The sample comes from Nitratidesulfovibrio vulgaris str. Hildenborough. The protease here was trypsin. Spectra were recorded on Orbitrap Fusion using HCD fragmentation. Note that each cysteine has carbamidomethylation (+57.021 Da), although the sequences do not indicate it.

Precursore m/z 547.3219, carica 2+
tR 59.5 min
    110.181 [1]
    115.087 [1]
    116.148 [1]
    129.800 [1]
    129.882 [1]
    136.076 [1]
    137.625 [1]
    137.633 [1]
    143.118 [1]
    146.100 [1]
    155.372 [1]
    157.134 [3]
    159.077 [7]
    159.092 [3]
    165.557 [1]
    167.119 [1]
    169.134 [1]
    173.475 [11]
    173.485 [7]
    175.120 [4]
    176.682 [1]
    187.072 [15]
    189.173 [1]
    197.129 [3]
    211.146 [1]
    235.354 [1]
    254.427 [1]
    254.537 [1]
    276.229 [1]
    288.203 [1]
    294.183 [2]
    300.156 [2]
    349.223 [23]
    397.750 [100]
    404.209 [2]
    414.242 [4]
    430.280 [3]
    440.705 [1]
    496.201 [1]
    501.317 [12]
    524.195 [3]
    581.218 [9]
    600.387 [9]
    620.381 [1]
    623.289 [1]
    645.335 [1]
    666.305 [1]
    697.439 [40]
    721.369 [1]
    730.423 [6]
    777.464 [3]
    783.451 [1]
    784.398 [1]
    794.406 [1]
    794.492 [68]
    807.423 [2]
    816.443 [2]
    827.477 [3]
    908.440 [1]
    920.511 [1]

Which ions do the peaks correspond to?
a2: 159.077
int(PV-CO): 169.134
y1: 175.120
b2: 187.072
int(PV): 197.129
int(LP): 211.146
y2: 288.203
int(PPV): 294.183
b3: 300.156
y7^2+: 349.223
y8^2+: 397.750
y4: 430.280
y5: 501.317
y6: 600.387
y7: 697.439
y8-NH3: 777.464
y8: 794.492

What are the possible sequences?
DALPPVAAALR
Match probability: 0.99